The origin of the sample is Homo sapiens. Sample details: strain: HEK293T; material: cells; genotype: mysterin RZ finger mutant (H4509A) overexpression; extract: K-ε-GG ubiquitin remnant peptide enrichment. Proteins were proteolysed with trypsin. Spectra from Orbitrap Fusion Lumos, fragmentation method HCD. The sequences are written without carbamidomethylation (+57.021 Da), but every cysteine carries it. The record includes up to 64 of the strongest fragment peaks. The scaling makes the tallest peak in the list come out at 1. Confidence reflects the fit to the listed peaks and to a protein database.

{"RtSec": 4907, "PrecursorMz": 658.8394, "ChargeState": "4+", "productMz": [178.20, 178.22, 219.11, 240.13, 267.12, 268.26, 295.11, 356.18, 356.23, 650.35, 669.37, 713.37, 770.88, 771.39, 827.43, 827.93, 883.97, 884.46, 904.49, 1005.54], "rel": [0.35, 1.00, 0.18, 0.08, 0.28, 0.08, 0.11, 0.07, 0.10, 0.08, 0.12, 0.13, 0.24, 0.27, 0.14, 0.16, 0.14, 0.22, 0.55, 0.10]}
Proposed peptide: YMETVK[GG]LLDYTEKPLYENLR (confidence 0.90)
Chemical formula: C119H186N28O37S
Mass error: +1.2 ppm
Matched intensity: 45%
Bond coverage: 6 of 19
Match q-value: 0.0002
From protein: Serine/threonine-protein kinase VRK1 (VRK1, Q99986)
Residues: 302-321
Annotated peaks: 267.12 (a2); 295.11 (b2); 713.37 (y11++); 770.88 (y12++); 827.43 (y13++); 827.93 (y13++ isotope); 883.97 (y14++); 884.46 (y14++ isotope); 904.49 (y7)